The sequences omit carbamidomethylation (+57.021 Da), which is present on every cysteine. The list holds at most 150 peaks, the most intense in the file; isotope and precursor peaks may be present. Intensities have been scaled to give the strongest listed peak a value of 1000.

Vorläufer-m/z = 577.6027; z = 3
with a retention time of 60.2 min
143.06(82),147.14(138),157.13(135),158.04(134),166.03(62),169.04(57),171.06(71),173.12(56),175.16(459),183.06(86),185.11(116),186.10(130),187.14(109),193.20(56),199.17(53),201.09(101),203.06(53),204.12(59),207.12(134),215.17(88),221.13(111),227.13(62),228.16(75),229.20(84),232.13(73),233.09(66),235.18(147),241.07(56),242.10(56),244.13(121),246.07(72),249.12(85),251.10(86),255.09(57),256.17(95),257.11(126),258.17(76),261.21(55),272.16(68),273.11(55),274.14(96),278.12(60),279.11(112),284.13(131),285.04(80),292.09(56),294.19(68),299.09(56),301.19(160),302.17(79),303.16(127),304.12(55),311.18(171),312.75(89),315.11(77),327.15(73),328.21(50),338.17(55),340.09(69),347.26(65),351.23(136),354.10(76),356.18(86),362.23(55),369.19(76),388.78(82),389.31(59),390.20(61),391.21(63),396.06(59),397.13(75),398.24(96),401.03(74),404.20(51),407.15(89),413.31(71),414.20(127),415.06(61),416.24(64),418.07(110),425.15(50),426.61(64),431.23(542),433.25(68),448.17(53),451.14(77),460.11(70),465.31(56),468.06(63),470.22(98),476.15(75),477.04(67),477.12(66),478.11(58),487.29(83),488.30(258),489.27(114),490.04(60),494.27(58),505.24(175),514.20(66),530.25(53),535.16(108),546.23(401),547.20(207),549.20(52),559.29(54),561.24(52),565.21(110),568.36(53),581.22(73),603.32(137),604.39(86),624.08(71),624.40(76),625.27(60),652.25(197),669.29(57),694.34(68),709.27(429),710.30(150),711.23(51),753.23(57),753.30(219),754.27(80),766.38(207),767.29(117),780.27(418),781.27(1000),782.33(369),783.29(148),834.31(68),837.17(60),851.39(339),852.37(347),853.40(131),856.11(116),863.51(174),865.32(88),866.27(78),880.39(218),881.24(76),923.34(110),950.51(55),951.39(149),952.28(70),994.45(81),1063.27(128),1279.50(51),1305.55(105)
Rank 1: TRCSFEVAAYDQGAR
Confidence in the match: firm, 99%
Elemental formula: C72H111N23O25S | Calculated mass: 1729.7842 Da | Matched intensity: 36% | Bonds covered: 12 of 14 | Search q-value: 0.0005 | Protein: Ornithine carbamoyltransferase (argI, Q8XCB8) | Protein positions: 59-73 | Neutral mass: 1729.786 Da | Residues whose order the peaks leave open: T1-C3
Peak assignments:
175.16: y1
246.07: y2
303.16: y3
431.23: y4
546.23: y5
709.27: y6
780.27: y7
851.39: y8
950.51: y9
418.07: b3
505.24: b4
652.25: b5
781.27: b6
880.39: b7
951.39: b8
157.13: y1-H2O
228.16: y2-H2O
414.20: y4-NH3
241.07: b2-NH3
390.20: a3
753.30: a6
710.30: y6 isotope
782.33: b6 isotope
881.24: b7 isotope
952.28: b8 isotope

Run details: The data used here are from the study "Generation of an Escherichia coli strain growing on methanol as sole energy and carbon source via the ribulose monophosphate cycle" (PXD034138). The sample originates from Escherichia coli. Sample conditions: material: cells. Enzyme used for proteolysis: trypsin. The spectra were recorded on Orbitrap Fusion Lumos. Fragment tolerance: 0.5 m/z.